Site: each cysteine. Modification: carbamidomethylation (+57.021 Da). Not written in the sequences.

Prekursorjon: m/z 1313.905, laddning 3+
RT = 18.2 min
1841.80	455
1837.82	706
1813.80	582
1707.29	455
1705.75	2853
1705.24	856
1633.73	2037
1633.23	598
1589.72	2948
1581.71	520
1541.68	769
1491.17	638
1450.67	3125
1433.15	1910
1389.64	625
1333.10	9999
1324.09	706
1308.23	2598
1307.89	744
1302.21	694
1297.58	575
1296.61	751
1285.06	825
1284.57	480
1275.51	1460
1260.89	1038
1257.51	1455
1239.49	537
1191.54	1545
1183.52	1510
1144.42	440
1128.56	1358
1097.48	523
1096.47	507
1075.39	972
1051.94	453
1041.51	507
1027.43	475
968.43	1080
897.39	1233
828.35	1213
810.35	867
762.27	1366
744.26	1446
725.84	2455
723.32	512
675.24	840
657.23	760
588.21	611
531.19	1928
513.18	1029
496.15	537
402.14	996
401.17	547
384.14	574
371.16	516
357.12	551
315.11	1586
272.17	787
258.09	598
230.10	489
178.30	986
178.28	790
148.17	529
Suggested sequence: CPGSEGSSPTDSIPGEGSREDQASTPGLSQASSGSCFPR (0.95)
Mods: only the fixed ones
Chemical formula: C157H247N49O66S2
Calculated mass: 3938.6919 Da
Intensity explained: 83%
Bond coverage: 22 of 38
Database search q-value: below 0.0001
Protein's organism: Mus musculus
Observed mass: 3938.693 Da
Annotated peaks: a2 at 230.10; b2 at 258.09; y2 at 272.17; b3 at 315.11; internal-PGSE at 371.16; b4-H2O at 384.14; internal-SPTD at 401.17; b4 at 402.14; b5-H2O at 513.18; b5 at 531.19; b6 at 588.21; b7-H2O at 657.23; b7 at 675.24; y6 at 723.32; y14²⁺ at 725.84; b8-H2O at 744.26; b8 at 762.27; y7 at 810.35; y8 at 897.39; y9 at 968.43; b21²⁺ at 1051.94; b11 at 1075.39; y10 at 1096.47; y10 isotope at 1097.48; b12-H2O at 1144.42; y11 at 1183.52; y23²⁺ at 1191.54; b13-H2O at 1257.51; b13 at 1275.51; y25²⁺ at 1284.57; b26-H2O²⁺ at 1285.06; y12 at 1296.61; precursor-H2O³⁺ at 1307.89; precursor-NH3³⁺ at 1308.23; y26-H2O²⁺ at 1324.09; y26²⁺ at 1333.10; y27²⁺ at 1389.64; y28²⁺ at 1433.15; y14 at 1450.67; y31²⁺ at 1589.72; y32²⁺ at 1633.23; y32²⁺ isotope at 1633.73; y34²⁺ at 1705.24; y34²⁺ isotope at 1705.75; y18 at 1837.82; y37²⁺ at 1841.80

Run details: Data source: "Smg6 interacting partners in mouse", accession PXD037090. Sampled organism(s): Mus musculus. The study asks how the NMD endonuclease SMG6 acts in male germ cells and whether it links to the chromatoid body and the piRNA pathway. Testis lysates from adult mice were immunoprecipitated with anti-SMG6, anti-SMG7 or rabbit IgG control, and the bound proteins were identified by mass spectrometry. Digestion of the proteins employed trypsin. The spectra come from LTQ Orbitrap Elite, and fragmentation was by HCD.